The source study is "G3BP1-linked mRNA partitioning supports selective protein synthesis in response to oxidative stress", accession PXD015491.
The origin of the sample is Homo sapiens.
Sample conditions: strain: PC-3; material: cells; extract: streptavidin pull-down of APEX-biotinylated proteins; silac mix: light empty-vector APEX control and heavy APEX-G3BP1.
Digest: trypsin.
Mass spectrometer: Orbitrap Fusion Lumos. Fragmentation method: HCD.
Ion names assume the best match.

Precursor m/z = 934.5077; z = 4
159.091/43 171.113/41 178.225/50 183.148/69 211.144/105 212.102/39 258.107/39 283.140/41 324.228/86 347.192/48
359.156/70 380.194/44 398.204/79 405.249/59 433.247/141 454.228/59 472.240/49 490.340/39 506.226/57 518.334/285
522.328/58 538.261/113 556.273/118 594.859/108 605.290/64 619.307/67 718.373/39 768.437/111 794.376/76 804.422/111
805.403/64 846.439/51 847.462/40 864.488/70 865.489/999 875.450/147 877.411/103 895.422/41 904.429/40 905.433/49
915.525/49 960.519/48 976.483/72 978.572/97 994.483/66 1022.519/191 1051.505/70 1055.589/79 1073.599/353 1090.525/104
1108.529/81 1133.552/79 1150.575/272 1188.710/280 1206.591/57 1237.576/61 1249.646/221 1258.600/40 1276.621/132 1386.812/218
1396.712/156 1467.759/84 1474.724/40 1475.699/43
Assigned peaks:
y8 768.44
y9 865.49
y9^2 433.25
y10 978.57
y12 1188.71
y12^2 594.86
y14 1386.81
b6 556.27
b10 960.52
b11 1073.60
b6-H2O 538.26
b11-H2O 1055.59
int(GGP) 212.10
int(GGPA) 283.14
int(PLL) 324.23
int(PATQ) 398.20
int(PPPL) 405.25
int(PPSAT) 454.23
int(PPPLL) 518.33
int(PTPLL) 522.33
Peptide candidates:
* ASPATQPPPLLPPSATGPDATVGGPAPTPLLPPSATASVK(+8): 60%
* something else: 40%